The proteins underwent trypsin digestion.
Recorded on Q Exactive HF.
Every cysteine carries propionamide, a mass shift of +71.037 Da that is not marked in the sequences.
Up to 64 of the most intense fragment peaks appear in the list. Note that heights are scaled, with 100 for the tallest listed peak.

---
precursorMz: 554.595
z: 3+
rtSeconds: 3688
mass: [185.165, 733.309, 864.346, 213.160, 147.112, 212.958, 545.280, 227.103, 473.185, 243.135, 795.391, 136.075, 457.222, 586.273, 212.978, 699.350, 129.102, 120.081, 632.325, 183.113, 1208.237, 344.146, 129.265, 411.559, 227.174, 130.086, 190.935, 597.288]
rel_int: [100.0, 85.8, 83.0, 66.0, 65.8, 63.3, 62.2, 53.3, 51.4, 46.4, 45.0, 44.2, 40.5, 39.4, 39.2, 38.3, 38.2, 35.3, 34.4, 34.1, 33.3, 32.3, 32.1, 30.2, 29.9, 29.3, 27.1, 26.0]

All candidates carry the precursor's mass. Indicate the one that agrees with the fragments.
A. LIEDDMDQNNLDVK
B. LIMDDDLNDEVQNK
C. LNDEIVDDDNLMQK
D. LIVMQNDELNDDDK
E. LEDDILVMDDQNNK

E, which is LEDDILVMDDQNNK.

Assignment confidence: 0.99
Fragment matches:
y1-H2O: 129.102
y1-NH3: 130.086
y1: 147.112
b2: 243.135
int. DDI: 344.146
b4: 473.185
b5: 586.273
b6: 699.350
y6: 733.309
y7: 864.346